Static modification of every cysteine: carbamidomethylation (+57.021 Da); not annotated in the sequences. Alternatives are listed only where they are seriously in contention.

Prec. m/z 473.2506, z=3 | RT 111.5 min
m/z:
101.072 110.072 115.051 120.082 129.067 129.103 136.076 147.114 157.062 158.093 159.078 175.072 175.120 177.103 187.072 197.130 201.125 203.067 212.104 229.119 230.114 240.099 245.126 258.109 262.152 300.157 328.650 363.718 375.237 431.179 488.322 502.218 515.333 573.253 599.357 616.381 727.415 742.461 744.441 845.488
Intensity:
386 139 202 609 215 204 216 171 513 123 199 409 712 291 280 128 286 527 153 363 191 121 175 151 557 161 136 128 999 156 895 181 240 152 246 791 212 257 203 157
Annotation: 175.120 -> y(1), 262.152 -> y(2), 375.237 -> y(3), 488.322 -> y(4), 616.381 -> y(5), 744.441 -> y(6), 845.488 -> y(7), 203.067 -> b(2), 431.179 -> b(4), 502.218 -> b(5), 573.253 -> b(6), 158.093 -> y(1)-NH3, 245.126 -> y(2)-NH3, 599.357 -> y(5)-NH3, 727.415 -> y(6)-NH3, 363.718 -> y(6)-H2O++, 175.072 -> a(2), 159.078 -> int(DA-CO), 187.072 -> int(DA), 201.125 -> int(LS), 212.104 -> int(TQ-H2O), 229.119 -> int(DL), 230.114 -> int(TQ), 258.109 -> int(DAA), 300.157 -> int(LDA), 101.072 -> Imm-Q
Proposed sequence: SDLDAATQQLLSR
Confidence in the match: 0.99
Not ruled out: none close
Precursor error: +6.4 ppm; Matched intensity: 72%; Bonds covered: 10 of 12; Protein: ATP synthase F(1) complex subunit alpha, mitochondrial (ATP5F1A, P25705); Position in protein: 451-463; Organism: Homo sapiens; Order not shown by the fragments: S1-D2, L3-D4

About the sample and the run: The sample was obtained from Homo sapiens. Sample conditions: method: Q Exactive, LC-MS/MS. Fragmentation type: HCD.